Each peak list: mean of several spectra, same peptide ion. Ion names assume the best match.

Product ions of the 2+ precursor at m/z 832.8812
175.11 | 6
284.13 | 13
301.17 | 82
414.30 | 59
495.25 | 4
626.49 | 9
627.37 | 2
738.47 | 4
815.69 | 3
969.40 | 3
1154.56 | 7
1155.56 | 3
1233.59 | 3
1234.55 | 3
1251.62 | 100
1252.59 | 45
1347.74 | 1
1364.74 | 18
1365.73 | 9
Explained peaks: [(175.11, "y1 +R"), (738.47, "y6"), (1154.56, "y10"), (1251.62, "y11 +P"), (626.49, "y11^2+"), (1364.74, "y12 +L"), (301.17, "b2 +YH"), (414.30, "b3 +L"), (1233.59, "y11-H2O"), (1347.74, "y12-NH3"), (284.13, "b2-NH3"), (1155.56, "y10 M+1"), (1252.59, "y11 M+1"), (1365.73, "y12 M+1")]
Likeliest peptide: YHLPGETEEDFATR
Estimated confidence: good
Not ruled out: nothing close
Elemental formula: C73H105N19O26; Intensity explained: 96%; Bonds covered: 5 of 13

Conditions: The sample comes from Zea mays. Fragmentation technique: HCD. Fragment m/z values are accurate only to about 0.5.